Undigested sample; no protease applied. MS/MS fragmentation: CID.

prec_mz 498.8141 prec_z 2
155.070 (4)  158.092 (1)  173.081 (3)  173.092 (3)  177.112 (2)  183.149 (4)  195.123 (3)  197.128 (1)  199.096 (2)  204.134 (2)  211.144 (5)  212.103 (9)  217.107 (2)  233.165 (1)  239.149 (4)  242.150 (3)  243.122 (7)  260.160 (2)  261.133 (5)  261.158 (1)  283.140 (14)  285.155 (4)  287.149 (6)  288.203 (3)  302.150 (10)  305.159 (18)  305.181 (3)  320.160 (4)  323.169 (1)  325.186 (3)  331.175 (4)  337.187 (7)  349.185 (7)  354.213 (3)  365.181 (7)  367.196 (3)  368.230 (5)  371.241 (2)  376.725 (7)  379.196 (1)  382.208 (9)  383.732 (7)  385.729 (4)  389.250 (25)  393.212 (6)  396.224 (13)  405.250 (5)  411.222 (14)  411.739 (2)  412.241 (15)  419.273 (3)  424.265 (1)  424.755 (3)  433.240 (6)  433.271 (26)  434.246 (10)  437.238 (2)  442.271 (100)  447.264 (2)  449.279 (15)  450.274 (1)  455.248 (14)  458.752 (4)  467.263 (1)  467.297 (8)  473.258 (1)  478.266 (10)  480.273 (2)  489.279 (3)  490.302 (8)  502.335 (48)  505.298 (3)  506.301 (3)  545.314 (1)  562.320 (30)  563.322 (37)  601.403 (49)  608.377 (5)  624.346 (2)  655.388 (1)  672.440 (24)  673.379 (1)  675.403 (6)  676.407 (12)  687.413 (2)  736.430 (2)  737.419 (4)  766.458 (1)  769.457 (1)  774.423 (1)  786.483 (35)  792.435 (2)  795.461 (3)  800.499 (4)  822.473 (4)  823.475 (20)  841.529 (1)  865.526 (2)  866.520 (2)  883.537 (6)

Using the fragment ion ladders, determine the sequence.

The precursor at m/z 498.8141, charge 2+, has a neutral mass of 995.614 Da.

y series, read from the C-terminus, starting from water plus a proton (19.018):
y2 288.203: +269.185 = tentatively L/I + R, order unknown
y3 389.250: +101.047 = T
y4 502.335: +113.085 = L/I
y5 601.403: +99.068 = V
y6 672.440: +71.037 = A
y7 786.483: +114.043 = N
y8 883.537: +97.054 = P
Taking the last y ion from MH+ leaves 113.08 = L/I

Reading the b ions from the N-terminus, with a proton (1.007) as the start:
b2 211.144: +210.137 = tentatively L/I + P, order unknown
b3 325.186: +114.042 = N
b4 396.224: +71.038 = A
b6 608.377: +212.153 = tentatively L/I + V, order unknown
b8 865.526: +257.149 = tentatively E + K, or R + T, order unknown
From the last b ion up to MH+ less water: 113.08 = L/I

b 865.526 plus y 288.203 differs from the neutral mass plus two protons by 156.10 = R

LPNAVITRI is the matched peptide, and its calculated mass is 995.613 Da. The steps do not tell L from I, so the letters chosen there are not shown by the ladders.

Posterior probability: 99%
Matched peaks:
* 183.149 = a2
* 211.144 = b2
* 212.103 = internal PN
* 283.140 = internal PNA
* 285.155 = internal NAV
* 288.203 = y2
* 325.186 = b3
* 368.230 = a4
* 371.241 = y3-H2O
* 379.196 = b4-NH3
* 382.208 = internal PNAV
* 389.250 = y3
* 396.224 = b4
* 424.265 = b8-H2O++
* 424.755 = b8-NH3++
* 433.271 = b8++
* 442.271 = y8++
* 478.266 = b5-NH3
* 490.302 = p-NH3++
* 502.335 = y4
* 601.403 = y5
* 608.377 = b6
* 672.440 = y6
* 769.457 = y7-NH3
* 786.483 = y7
* 865.526 = b8
* 883.537 = y8